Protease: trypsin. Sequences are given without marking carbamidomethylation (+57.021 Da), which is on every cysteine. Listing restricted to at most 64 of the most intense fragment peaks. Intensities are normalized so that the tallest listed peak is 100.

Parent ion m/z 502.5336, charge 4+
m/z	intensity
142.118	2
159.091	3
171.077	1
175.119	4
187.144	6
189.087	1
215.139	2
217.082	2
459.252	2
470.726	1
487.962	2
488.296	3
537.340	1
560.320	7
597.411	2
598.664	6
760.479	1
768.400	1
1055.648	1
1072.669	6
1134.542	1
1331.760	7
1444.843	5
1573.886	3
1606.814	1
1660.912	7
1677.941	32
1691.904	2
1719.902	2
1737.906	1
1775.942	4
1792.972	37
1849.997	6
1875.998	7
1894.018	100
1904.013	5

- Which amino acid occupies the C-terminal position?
  Arginine (R).

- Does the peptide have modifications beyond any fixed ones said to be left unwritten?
  No reportable modification.

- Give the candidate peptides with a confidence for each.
  ITDSEIFERRYPVLLR
Confidence: confident

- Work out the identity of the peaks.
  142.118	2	unassigned
159.091	3	unassigned
171.077	1	unassigned
175.119	4	y1
187.144	6	a2
189.087	1	internal TD-CO
215.139	2	b2
217.082	2	internal TD
459.252	2	unassigned
470.726	1	unassigned
487.962	2	y11³⁺
488.296	3	unassigned
537.340	1	unassigned
560.320	7	unassigned
597.411	2	y5
598.664	6	unassigned
760.479	1	y6
768.400	1	unassigned
1055.648	1	y8-NH3
1072.669	6	y8
1134.542	1	unassigned
1331.760	7	y10-NH3
1444.843	5	y11-NH3
1573.886	3	y12-NH3
1606.814	1	b13
1660.912	7	y13-NH3
1677.941	32	y13
1691.904	2	a14
1719.902	2	b14
1737.906	1	unassigned
1775.942	4	y14-NH3
1792.972	37	y14
1849.997	6	unassigned
1875.998	7	y15-H2O
1894.018	100	y15
1904.013	5	unassigned